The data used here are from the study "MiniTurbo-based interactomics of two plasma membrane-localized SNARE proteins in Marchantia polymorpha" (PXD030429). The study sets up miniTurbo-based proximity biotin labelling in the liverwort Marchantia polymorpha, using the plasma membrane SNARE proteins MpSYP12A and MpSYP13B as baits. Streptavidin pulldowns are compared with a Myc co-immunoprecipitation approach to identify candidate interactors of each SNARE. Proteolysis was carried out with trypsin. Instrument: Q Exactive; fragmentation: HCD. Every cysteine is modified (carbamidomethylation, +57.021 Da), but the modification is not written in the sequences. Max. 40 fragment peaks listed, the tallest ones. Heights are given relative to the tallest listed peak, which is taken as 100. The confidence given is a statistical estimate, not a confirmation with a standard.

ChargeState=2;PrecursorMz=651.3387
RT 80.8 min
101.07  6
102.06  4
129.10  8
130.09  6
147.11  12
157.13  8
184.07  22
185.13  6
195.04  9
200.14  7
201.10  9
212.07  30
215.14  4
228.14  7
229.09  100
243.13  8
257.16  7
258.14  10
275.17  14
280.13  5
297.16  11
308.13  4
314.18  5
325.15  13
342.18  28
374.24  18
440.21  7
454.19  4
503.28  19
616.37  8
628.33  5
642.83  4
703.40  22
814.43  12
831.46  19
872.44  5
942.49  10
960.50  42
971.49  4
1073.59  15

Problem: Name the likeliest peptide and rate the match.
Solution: NNIEQSIEVQK
Conf.: 99%

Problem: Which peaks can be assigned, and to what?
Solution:
- 147.11: y1
- 275.17: y2
- 374.24: y3
- 503.28: y4
- 616.37: y5
- 703.40: y6
- 831.46: y7
- 960.50: y8
- 1073.59: y9
- 229.09: b2
- 342.18: b3
- 129.10: y1-H2O
- 130.09: y1-NH3
- 257.16: y2-H2O
- 258.14: y2-NH3
- 814.43: y7-NH3
- 942.49: y8-H2O
- 212.07: b2-NH3
- 325.15: b3-NH3
- 454.19: b4-NH3
- 201.10: a2
- 314.18: a3
- 642.83: p-NH3++
- 200.14: internal NI-CO
- 215.14: internal IE-CO
- 228.14: internal NI
- 243.13: internal IE
- 101.07: Imm-Q
- 102.06: Imm-E

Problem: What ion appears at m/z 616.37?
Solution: For m/z 616.37, the assignment is y5: the last 5 residues (IEVQK), charge 1+.